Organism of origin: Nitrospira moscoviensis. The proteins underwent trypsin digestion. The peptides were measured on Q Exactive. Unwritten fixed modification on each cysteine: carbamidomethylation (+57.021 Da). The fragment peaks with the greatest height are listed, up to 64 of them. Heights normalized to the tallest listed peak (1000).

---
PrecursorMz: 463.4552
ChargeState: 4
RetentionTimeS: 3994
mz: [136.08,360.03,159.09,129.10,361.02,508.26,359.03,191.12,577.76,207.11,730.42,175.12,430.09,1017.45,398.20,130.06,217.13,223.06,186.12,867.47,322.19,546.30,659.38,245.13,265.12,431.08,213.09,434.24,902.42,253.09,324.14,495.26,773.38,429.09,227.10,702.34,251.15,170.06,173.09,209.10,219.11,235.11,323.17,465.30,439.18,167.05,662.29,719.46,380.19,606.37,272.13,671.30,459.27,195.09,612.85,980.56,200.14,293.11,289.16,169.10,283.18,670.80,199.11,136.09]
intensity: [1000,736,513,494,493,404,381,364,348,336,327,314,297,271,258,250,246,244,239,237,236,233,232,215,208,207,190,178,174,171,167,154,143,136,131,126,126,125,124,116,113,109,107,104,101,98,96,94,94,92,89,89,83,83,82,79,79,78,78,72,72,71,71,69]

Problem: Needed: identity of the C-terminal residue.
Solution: R (arginine).

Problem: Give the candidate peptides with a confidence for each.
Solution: FAYEWHDEAGHWFR (0.99)

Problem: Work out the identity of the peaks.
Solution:
175.12: y1
322.19: y2
508.26: y3
323.17: y4++
702.34: y5
773.38: y6
902.42: y7
1017.45: y8
577.76: y9++
670.80: y10++
219.11: b2
662.29: y10-NH3++
191.12: a2
136.08: imm Y
159.09: imm W
671.30: y10++ M+1
Apparently also in the isolation window: GKPDPEPFLHALSGLNR [z=4] - b2 186.12, b3 283.18, y2 289.16, b4 398.20, y4 459.27, b5 495.26, y5 546.30, y6 659.38, y7 730.42, y8 867.47, y9 980.56